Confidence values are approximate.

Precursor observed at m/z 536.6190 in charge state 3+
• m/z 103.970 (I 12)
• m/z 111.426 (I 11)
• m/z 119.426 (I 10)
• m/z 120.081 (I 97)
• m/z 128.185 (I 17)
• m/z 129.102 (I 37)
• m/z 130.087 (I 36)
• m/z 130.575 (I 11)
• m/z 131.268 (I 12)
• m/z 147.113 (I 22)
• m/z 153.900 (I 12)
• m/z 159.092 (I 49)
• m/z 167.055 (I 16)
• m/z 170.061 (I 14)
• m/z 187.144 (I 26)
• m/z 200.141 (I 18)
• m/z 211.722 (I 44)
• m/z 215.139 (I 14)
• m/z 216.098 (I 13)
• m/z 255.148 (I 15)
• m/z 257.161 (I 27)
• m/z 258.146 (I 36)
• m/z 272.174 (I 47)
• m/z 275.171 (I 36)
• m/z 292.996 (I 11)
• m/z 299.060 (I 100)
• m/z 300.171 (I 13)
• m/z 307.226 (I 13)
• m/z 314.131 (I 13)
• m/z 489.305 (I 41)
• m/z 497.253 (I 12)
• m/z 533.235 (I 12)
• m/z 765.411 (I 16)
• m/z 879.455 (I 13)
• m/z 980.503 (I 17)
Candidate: WLGGTLTNFETIQK
Probability: 0.99
Precursor error: -0.2 ppm | Matched intensity: 62% | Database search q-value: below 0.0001 | Species: Bacillus subtilis
What each peak is: imm. F at 120.081; y1-H2O at 129.102; y1-NH3 at 130.087; y1 at 147.113; imm. W at 159.092; internal TL-CO at 187.144; internal TL at 215.139; internal TN at 216.098; y2-H2O at 257.161; y2-NH3 at 258.146; a2 at 272.174; y2 at 275.171; b2 at 300.171; y4 at 489.305; b5-H2O at 497.253; y6 at 765.411; y7 at 879.455; y8 at 980.503

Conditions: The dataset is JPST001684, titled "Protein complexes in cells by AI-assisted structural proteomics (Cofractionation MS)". Sample source (organism): Bacillus subtilis subsp. subtilis str. 168. Recorded for this sample: strain: 168. Digestion was done with trypsin. Measured on Q Exactive.